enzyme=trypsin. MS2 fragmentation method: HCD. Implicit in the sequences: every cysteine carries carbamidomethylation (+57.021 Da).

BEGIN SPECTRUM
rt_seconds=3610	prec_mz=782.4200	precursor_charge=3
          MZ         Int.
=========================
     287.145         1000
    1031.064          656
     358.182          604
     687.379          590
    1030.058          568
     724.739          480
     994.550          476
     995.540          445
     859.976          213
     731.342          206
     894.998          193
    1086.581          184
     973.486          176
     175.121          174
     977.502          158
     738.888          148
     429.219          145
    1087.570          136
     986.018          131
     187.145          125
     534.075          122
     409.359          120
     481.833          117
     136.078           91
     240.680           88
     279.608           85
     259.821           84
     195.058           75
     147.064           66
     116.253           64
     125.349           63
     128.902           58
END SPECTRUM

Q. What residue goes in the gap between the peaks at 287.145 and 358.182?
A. They sit 71.037 apart, and that matches alanine (A) (residue mass 71.037).

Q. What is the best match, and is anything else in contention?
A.
1) (+42.01)-MIAAQAKLVYQLNKYYTER - 99%

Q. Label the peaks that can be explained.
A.
  136.078 imm Y
  175.121 y1
  287.145 b2
  358.182 b3
  429.219 b4
  724.739 y18+++
  731.342 y5
  738.888 y11++
  894.998 y14++
  973.486 y7
  986.018 y16-NH3++
  994.550 y16++
  1030.058 y17++
  1086.581 y8